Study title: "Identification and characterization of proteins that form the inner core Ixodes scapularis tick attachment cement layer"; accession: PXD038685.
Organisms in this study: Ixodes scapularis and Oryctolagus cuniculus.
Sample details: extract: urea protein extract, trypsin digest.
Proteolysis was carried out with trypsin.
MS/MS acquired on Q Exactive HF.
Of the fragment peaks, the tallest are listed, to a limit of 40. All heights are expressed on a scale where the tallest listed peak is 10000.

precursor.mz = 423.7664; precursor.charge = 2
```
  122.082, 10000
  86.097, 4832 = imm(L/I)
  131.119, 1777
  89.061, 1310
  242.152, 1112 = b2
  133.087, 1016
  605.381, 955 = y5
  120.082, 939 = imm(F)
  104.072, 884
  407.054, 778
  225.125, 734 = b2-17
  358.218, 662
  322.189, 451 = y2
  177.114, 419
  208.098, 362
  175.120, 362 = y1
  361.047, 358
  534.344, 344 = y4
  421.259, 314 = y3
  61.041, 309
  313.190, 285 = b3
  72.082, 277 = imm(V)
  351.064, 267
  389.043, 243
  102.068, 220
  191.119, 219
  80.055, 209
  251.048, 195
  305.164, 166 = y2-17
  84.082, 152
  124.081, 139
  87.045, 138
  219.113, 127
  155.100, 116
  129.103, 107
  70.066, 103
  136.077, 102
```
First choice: LQALVFR
Probability: 99%
Could also be: -
Molecular formula: C40H67N11O9
Mass error: +7.0 ppm
Share of listed intensity explained: 35%
Observed mass: 845.518 Da
Order not shown by the fragments: L1-Q2